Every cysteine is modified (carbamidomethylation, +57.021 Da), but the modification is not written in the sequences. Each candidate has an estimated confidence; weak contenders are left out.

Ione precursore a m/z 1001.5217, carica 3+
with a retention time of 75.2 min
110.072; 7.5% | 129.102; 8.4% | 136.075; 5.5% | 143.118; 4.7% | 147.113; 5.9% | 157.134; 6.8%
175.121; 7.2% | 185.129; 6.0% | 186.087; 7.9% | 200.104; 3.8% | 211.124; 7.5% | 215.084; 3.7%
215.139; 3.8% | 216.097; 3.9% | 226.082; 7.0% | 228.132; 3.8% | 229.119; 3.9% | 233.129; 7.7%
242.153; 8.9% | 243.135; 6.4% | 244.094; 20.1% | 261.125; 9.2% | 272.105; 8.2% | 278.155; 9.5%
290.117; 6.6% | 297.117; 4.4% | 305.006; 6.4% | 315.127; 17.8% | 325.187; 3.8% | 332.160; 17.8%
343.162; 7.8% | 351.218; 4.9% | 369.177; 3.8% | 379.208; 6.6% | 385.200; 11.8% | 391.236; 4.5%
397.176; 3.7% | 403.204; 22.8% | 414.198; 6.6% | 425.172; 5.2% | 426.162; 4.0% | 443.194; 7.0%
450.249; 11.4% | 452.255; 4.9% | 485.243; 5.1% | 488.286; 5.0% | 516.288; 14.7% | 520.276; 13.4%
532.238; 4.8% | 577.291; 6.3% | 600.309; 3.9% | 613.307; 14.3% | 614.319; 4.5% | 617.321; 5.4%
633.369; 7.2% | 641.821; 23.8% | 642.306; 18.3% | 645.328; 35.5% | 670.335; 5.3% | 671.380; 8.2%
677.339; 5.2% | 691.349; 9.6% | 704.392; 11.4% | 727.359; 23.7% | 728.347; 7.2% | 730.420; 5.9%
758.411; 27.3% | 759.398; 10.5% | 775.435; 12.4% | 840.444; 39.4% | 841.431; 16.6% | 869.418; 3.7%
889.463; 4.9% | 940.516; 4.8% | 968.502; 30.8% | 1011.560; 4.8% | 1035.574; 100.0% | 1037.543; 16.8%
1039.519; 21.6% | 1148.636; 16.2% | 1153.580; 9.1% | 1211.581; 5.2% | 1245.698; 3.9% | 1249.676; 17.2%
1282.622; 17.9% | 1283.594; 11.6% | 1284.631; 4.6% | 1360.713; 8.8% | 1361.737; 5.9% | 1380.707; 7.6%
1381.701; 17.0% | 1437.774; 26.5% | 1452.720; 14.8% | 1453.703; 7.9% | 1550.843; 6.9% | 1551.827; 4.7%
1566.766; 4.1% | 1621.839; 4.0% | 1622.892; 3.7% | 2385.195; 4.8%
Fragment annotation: 147.113 y1 +K, 278.155 y2 +M, 391.236 y3 +I, 520.276 y4 +E, 633.369 y5 +L, 704.392 y6 +A, 775.435 y7 +A, 1035.574 y9 +PY, 1148.636 y10 +I, 1249.676 y11 +T, 1380.707 y12 +M, 1437.774 y13 +G, 1550.843 y14 +I, 1621.839 y15 +A, 242.153 b3 +VAA, 379.208 b4 +H, 450.249 b5 +A, 613.307 b6 +Y, 727.359 b7 +N, 840.444 b8 +I, 968.502 b9 +Q, 1039.519 b10 +A, 1153.580 b11 +N, 577.291 b11^2, 1282.622 b12 +E, 641.821 b12^2, 1381.701 b13 +V, 691.349 b13^2, 1452.720 b14 +A, 129.102 y1-H2O, 261.125 y2-NH3, 758.411 y7-NH3, 143.118 a2, 351.218 a4, 157.134 int(AI-CO), 185.129 int(AI), 186.087 int(AN), 200.104 int(QA), 215.139 int(TI), 216.097 int(NE-CO), 226.082 int(NE-H2O), 229.119 int(EV), 243.135 int(LE), 244.094 int(NE), 272.105 int(GMT-H2O), 290.117 int(GMT), 332.160 int(PYA), 343.162 int(NEV), 403.204 int(IGMT), 414.198 int(ANEV), 645.328 int(PYAALE), 110.072 imm(H), 136.075 imm(Y)
Peptide: VAAHAYNIQANEVAIGMTIPYAALEIMK
Assignment confidence: almost certain, 99%
Also possible: -
Molecular formula: C135H216N34O39S2
Intensity explained: 70%
Cleavages seen: 24 of 27
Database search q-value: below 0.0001
Protein match: Enoyl-CoA hydratase EchA3 (echA3, A0A2I7W4I2)
Precursor neutral mass: 3001.543 Da

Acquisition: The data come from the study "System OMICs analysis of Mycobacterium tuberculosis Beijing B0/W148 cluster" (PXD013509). The analysed material came from Mycobacterium tuberculosis. The sample: material: cells; medium: Middlebrook 7H9 with OADC; extract: whole-cell lysate, in-gel trypsin digest. The peptides come from proteins digested with trypsin. The experiment used Q Exactive as its mass spectrometer.